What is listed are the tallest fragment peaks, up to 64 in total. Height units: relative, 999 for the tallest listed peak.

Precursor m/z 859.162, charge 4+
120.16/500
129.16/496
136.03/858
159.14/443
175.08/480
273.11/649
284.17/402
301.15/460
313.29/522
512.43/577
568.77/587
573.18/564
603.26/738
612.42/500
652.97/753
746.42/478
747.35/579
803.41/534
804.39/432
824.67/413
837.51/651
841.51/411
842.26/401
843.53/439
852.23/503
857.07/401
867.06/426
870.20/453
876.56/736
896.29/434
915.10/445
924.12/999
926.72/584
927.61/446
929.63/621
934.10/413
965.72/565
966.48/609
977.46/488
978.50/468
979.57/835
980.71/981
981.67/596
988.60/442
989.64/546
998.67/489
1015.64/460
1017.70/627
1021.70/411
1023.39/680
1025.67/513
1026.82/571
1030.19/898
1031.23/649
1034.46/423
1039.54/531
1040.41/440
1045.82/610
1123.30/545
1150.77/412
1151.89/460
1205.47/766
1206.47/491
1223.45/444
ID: NWGLSVYADKPETTKEQ(+0.98)LGEFYEALDC(+57.02)LR - 0.45; alternatively NWGLSVYADKPETTKEQLGEFYEALDC(+57.02)LR via the M+1 peak - 0.10
The extra dalton could be deamidation or an isotope peak.
Precursor neutral mass: 3432.619 Da
Annotated peaks (first sequence):
mz,ion
120.16,Imm-F
136.03,Imm-Y
159.14,Imm-W
175.08,y1
273.11,a2
301.15,b2
747.35,y6
876.56,y7
926.72,y23 3+
1039.54,y8
1040.41,y8 isotope
1150.77,y19 2+

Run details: The sample derives from Homo sapiens. CSF (1 mL) taken before anesthetic administration, centrifuged within one hour, stored at -80 °C; label-free LC-MS/MS on an Orbitrap Fusion Lumos. Sample conditions: material: cerebrospinal fluid; clinical group: non-pregnant. Proteolytic enzyme: trypsin. Fragmentation was carried out by HCD, with Orbitrap Fusion Lumos as the instrument. Fragments were measured at unit resolution, so match them within 0.5 m/z.